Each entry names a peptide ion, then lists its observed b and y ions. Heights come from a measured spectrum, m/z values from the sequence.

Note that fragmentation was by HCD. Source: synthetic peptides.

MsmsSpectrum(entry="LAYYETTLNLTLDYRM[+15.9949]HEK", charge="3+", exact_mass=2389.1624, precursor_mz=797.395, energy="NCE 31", ms2=[(940.465,100,"y(15)^2"),(875.943,96,"y(14)^2"),(1021.996,86,"y(16)^2"),(185.128,86,"b(2)"),(825.419,48,"y(13)^2"),(879.414,46,"y(6)"),(147.113,37,"y(1)"),(1103.528,36,"y(17)^2"),(1208.573,35,"y(9)"),(348.192,35,"b(3)"),(774.896,31,"y(12)^2"),(1107.525,29,"y(8)"),(718.354,28,"y(11)^2"),(1435.700,24,"y(11)"),(994.441,23,"y(7)"),(207.111,19,"y(3)^2"),(1139.046,14,"y(18)^2"),(440.211,13,"y(6)^2"),(413.214,12,"y(3)")])

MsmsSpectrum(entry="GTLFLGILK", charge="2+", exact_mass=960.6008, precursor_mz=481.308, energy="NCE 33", ms2=[(690.455,100,"y(6)"),(543.386,67,"y(5)"),(803.539,48,"y(7)"),(260.197,41,"y(2)"),(430.302,33,"y(4)"),(147.113,31,"y(1)"),(159.076,27,"b(2)"),(373.281,10,"y(3)")])

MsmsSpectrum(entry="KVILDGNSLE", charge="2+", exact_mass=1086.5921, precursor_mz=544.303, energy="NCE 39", ms2=[(148.060,100,"y(1)"),(827.462,29,"b(8)"),(261.145,24,"y(2)"),(341.255,17,"b(3)"),(740.430,13,"b(7)"),(569.366,11,"b(5)"),(454.339,11,"b(4)"),(626.387,8,"b(6)"),(228.171,5,"b(2)"),(414.235,3,"b(8)^2")])

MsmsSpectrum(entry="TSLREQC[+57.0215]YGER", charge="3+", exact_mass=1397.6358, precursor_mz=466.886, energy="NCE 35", ms2=[(649.301,100,"y(10)^2"),(605.785,97,"y(9)^2"),(524.246,38,"y(4)"),(361.183,37,"y(3)"),(175.119,27,"y(1)"),(549.243,19,"y(8)^2"),(684.277,15,"y(5)"),(189.087,15,"b(2)"),(715.373,9,"b(6)"),(941.378,7,"y(7)"),(587.315,5,"b(5)"),(812.336,3,"y(6)"),(875.404,3,"b(7)"),(304.162,3,"y(2)"),(358.190,2,"b(6)^2"),(438.206,2,"b(7)^2")])

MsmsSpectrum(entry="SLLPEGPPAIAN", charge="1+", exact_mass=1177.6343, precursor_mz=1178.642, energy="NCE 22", ms2=[(865.441,100,"y(9)"),(975.551,37,"b(10)"),(582.325,27,"y(6)"),(1046.588,17,"b(11)"),(978.525,17,"y(10)"),(639.346,14,"y(7)"),(862.467,7,"b(9)")])

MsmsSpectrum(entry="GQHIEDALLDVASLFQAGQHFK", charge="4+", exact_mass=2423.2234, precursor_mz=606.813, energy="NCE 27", ms2=[(724.370,100,"y(13)^2"),(864.421,84,"b(8)"),(617.322,59,"y(11)^2"),(751.337,53,"b(7)"),(780.912,50,"y(14)^2"),(581.804,35,"y(10)^2"),(546.770,35,"b(10)^2"),(666.857,34,"y(12)^2"),(962.484,21,"y(8)"),(815.416,21,"y(7)"),(687.357,20,"y(6)"),(616.320,19,"y(5)"),(481.746,14,"y(8)^2"),(1092.532,12,"b(10)"),(538.288,12,"y(9)^2"),(977.505,11,"b(9)"),(432.714,11,"b(8)^2"),(187.104,9,"y(4)^3"),(147.113,7,"y(1)")])